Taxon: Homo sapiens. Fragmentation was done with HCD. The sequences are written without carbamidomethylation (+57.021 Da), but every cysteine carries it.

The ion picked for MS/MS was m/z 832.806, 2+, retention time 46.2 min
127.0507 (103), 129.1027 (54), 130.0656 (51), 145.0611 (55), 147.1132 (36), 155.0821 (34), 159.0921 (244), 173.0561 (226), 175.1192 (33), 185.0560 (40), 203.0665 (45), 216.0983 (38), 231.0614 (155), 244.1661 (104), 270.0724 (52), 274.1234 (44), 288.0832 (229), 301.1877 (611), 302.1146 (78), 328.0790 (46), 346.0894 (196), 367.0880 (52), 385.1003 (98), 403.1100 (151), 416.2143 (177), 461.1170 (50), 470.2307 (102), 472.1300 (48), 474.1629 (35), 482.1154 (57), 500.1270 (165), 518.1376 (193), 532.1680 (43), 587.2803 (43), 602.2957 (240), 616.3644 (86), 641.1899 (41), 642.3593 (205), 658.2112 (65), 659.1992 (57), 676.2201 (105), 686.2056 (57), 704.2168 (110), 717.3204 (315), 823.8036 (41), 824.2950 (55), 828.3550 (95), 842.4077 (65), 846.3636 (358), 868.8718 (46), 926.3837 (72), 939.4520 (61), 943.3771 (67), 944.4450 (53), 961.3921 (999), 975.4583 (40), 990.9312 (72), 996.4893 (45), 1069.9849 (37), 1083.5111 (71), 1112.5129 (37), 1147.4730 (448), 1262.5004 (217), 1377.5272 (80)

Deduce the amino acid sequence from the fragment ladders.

Converting the precursor at m/z 832.806 (2+) to neutral mass gives 1663.597 Da.

y series from the C-terminal end, starting value H2O + H+ (19.018):
y1 147.1132: +128.0954 = K
y2 244.1661: +97.0529 = P
y3 301.1877: +57.0216 = G
y4 416.2143: +115.0266 = D
y5 602.2957: +186.0814 = W
y6 717.3204: +115.0247 = D
y7 846.3636: +129.0432 = E
y8 961.3921: +115.0285 = D
y9 1147.4730: +186.0809 = W
y10 1262.5004: +115.0274 = D
y11 1377.5272: +115.0268 = D
Subtract the last y ion from the whole peptide (MH+): 287.08 = residues not identified by this step

b fragments, read from the N-terminus, starting with one proton (1.007):
b2 173.0561: +172.0488 = a gap consistent with D + G
b3 288.0832: +115.0271 = D
b4 403.1100: +115.0268 = D
b5 518.1376: +115.0276 = D
b6 704.2168: +186.0792 = W

Reading, N- to C-terminus: [172.0488]DDDWDEDWDGPK (unresolved stretches are given as masses).

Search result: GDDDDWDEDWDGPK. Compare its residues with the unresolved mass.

- GD: calculated 172.048, observed 172.0488
Its calculated mass is 1663.591 Da, and the precursor gives 1663.597.

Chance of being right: 99%
Peak assignments: {"147.1132": "y1", "244.1661": "y2", "301.1877": "y3", "416.2143": "y4", "602.2957": "y5", "717.3204": "y6", "846.3636": "y7", "961.3921": "y8", "1147.4730": "y9", "1262.5004": "y10", "1377.5272": "y11", "173.0561": "b2", "288.0832": "b3", "403.1100": "b4", "518.1376": "b5", "704.2168": "b6", "129.1027": "y1-18", "828.3550": "y7-18", "943.3771": "y8-18", "270.0724": "b3-18", "385.1003": "b4-18", "500.1270": "b5-18", "686.2056": "b6-18", "145.0611": "a2", "676.2201": "a6", "823.8036": "precursor-18^2", "824.2950": "precursor-17^2", "155.0821": "internal GP", "203.0665": "internal DD-28", "231.0614": "internal DD", "302.1146": "internal DW", "346.0894": "internal DDD", "461.1170": "internal DDDD", "474.1629": "internal DWDG", "532.1680": "internal DDDW", "159.0921": "imm(W)"}